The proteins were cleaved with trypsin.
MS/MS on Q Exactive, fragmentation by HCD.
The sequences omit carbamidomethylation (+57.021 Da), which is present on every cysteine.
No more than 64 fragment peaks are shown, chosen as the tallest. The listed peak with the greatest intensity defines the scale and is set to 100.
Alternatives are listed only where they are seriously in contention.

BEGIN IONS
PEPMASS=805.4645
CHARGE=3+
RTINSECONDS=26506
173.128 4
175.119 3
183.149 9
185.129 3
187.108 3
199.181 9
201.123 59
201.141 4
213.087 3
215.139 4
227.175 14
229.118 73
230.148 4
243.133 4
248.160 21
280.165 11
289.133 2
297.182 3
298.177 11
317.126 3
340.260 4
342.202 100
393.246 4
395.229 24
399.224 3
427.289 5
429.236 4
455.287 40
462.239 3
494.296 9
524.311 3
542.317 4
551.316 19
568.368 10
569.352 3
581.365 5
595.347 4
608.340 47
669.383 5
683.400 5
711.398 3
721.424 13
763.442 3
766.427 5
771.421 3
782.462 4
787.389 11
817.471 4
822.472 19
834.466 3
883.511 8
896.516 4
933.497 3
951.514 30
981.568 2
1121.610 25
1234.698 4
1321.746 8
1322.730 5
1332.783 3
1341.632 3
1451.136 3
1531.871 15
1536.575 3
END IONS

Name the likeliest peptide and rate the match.
DILLLDVTPLSLGIETLGGVFTK
Estimated confidence: 0.99

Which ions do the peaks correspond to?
{"internal-IL-CO": 199.181, "a2": 201.123, "internal-TL": 215.139, "internal-IL": 227.175, "b2": 229.118, "y2-H2O": 230.148, "internal-IE": 243.133, "y2": 248.160, "internal-VTP-H2O": 280.165, "internal-VTP": 298.177, "internal-ILL": 340.260, "b3": 342.202, "y3": 395.229, "internal-TPLS": 399.224, "a4": 427.289, "internal-LDVT": 429.236, "b4": 455.287, "y4": 494.296, "y5": 551.316, "b5": 568.368, "internal-PLSLGI": 581.365, "y6": 608.340, "b6": 683.400, "y7": 721.424, "y15²⁺": 766.427, "b7": 782.462, "y8": 822.472, "b8": 883.511, "y9-H2O": 933.497, "y9": 951.514, "y11": 1121.610, "y12": 1234.698, "y13": 1321.746, "b13-H2O": 1332.783, "y15": 1531.871}

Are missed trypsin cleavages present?
It has none.

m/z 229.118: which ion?
m/z 229.118 is labelled b2, which refers to the first 2 residues (DI), charge 1+.

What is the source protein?
Uncharacterized protein (TRIADDRAFT_64372, B3SBY2, Trichoplax adhaerens), residues 362 to 384; the same sequence is also encoded elsewhere (other genes: 1).

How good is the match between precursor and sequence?
Computed m/z 805.4646, giving -0.1 ppm error.